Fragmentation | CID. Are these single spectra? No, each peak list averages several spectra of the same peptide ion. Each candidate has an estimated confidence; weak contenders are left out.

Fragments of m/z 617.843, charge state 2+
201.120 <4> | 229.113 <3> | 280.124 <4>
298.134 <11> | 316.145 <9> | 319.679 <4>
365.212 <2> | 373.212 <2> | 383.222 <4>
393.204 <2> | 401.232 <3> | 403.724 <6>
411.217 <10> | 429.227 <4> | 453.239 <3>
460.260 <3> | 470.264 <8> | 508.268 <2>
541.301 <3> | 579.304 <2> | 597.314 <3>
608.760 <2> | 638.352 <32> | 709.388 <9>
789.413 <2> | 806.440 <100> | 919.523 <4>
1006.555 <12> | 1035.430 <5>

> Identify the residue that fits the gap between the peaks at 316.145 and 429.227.
The step is 113.082; leucine or isoleucine (L/I) has residue mass 113.084 and matches it.

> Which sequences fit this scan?
* EVSLPAPAPPTR: 0.99

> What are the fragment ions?
y3 at 373.212; y4 at 470.264; y5 at 541.301; y6 at 638.352; y6²⁺ at 319.679; y7 at 709.388; y8 at 806.440; y8²⁺ at 403.724; y9 at 919.523; y9²⁺ at 460.260; y10 at 1006.555; b2 at 229.113; b3 at 316.145; b4 at 429.227; b6 at 597.314; y4-NH3 at 453.239; y8-NH3 at 789.413; b3-H2O at 298.134; b4-H2O at 411.217; b5-H2O at 508.268; b6-H2O at 579.304; a2 at 201.120; a4 at 401.232

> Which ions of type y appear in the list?
y3, y4, y5, y6, y7, y8, y9 and y10.

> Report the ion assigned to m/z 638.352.
The signal at m/z 638.352 corresponds to y6, namely the last 6 residues (PAPPTR), charge 1+.